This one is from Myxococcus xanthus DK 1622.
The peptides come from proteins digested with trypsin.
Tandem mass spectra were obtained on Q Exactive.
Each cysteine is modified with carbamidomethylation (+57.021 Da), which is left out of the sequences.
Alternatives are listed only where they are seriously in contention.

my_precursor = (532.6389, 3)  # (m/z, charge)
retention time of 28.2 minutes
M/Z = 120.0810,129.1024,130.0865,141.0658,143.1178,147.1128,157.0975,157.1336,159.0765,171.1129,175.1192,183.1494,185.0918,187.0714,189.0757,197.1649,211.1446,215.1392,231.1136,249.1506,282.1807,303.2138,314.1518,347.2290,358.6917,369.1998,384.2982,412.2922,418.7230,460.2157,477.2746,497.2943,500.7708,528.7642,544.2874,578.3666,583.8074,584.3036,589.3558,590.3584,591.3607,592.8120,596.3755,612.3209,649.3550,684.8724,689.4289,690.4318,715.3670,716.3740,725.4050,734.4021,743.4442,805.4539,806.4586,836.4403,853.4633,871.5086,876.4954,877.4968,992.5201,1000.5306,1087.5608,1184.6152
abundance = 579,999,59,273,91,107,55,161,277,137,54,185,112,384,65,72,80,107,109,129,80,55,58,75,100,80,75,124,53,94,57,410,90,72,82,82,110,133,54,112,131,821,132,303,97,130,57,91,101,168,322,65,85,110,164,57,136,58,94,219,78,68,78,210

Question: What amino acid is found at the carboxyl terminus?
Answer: The residue is lysine (K).

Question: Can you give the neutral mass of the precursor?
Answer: Evaluating 3 × (m/z − 1.00728) gives 1594.895 Da.

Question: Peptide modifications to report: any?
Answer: Negative.

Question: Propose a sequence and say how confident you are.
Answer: KVALPSFQLDGHRK
How sure: very high, 99%

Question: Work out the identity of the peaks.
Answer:
mz,ion
120.0810,F immonium
129.1024,y1-H2O
130.0865,y1-NH3
143.1178,internal VA-CO
147.1128,y1
157.0975,internal PS-CO
171.1129,internal VA
185.0918,internal PS
211.1446,b2-NH3
249.1506,y4(2+)
282.1807,b3-NH3
303.2138,y2
384.2982,a4
412.2922,b4
418.7230,y7-NH3(2+)
460.2157,internal PSFQ
497.2943,y4
500.7708,y8(2+)
544.2874,y9(2+)
578.3666,b6-H2O
583.8074,y10-H2O(2+)
584.3036,y10-NH3(2+)
592.8120,y10(2+)
596.3755,b6
612.3209,y5
649.3550,y11(2+)
684.8724,y12(2+)
725.4050,y6
734.4021,y13(2+)
743.4442,b7
836.4403,y7-NH3
853.4633,y7
871.5086,b8
1000.5306,y8
1087.5608,y9
1184.6152,y10

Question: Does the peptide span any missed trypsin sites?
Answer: Missed cleavages: 2; C-terminal to K1 and R13.

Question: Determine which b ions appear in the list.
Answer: b4, b6, b7 and b8.